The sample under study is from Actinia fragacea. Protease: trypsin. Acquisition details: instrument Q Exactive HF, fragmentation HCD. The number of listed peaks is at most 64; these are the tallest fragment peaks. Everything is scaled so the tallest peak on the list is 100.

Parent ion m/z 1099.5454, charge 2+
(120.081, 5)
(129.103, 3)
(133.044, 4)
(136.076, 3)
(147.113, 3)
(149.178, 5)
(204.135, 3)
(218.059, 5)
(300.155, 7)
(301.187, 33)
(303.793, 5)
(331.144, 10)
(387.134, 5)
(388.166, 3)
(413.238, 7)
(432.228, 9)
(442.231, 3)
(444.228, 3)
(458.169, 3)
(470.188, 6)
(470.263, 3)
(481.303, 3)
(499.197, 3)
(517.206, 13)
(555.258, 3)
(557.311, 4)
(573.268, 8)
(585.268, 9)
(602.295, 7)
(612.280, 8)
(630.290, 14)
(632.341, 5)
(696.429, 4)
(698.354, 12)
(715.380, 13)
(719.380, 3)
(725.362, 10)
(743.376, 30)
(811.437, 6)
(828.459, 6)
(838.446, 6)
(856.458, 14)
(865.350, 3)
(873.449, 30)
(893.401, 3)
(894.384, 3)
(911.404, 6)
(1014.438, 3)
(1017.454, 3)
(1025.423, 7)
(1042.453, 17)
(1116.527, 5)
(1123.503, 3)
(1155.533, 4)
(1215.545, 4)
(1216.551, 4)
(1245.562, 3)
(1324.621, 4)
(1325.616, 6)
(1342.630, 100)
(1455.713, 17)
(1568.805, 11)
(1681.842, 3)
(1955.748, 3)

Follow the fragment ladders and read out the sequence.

Precursor m/z 1099.5454, charge 2+, neutral mass 2197.076 Da.

y series, reading in from the C-terminus, initial value water plus a proton (19.018):
y1 147.113: +128.095 = K
y2 204.135: +57.022 = G
y3 301.187: +97.052 = P
y4 432.228: +131.041 = M
y6 632.341: +200.113 = a gap, perhaps L/I + S, or T + V
y7 719.380: +87.039 = S
y9 873.449: +154.069 = a gap, perhaps G + P
y11 1116.527: +243.078 = a gap, perhaps D + Q, or E + N
y12 1245.562: +129.035 = E
y13 1342.630: +97.068 = P
y14 1455.713: +113.083 = L/I
y15 1568.805: +113.092 = L/I
Step from the final y ion to the whole peptide (MH+): 629.28 = a stretch that the mass alone does not identify

b series read N-terminus first; origin at a proton (1.007):
b2 218.059: +217.052 = a gap, perhaps C(+57.02) + G
b3 331.144: +113.085 = L/I
b4 388.166: +57.022 = G
b5 517.206: +129.040 = E
b6 630.290: +113.084 = L/I
b7 743.376: +113.086 = L/I
b8 856.458: +113.082 = L/I

Combined: [217.052]LGELLLPE[243.078][154.069]S[200.113]MPGK. These steps give only the mass of each gap. Each L may be isoleucine.

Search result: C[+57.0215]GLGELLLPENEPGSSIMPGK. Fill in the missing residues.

- C[+57.0215]G: calculated 217.052, observed 217.052
- NE: calculated 243.086, observed 243.078
- PG: calculated 154.074, observed 154.069
- SI: calculated 200.116, observed 200.113
Its calculated mass is 2197.076 Da, and the precursor gives 2197.076.

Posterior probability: 0.99
Labelled peaks:
y1-H2O: 129.103
a1: 133.044
y1: 147.113
y2: 204.135
b2: 218.059
internal LGE: 300.155
y3: 301.187
b3: 331.144
b4: 388.166
internal LGEL: 413.238
y4: 432.228
internal PGSSI: 442.231
internal PENE: 470.188
b5-H2O: 499.197
b5: 517.206
internal PGSSIM: 573.268
a6: 602.295
b6-H2O: 612.280
b6: 630.290
y6: 632.341
a7: 715.380
y7: 719.380
b7-H2O: 725.362
b7: 743.376
a8: 828.459
b8-H2O: 838.446
b8: 856.458
y9: 873.449
y11: 1116.527
y12: 1245.562
y13-H2O: 1324.621
y13-H2O+i: 1325.616
y13: 1342.630
y14: 1455.713
y15: 1568.805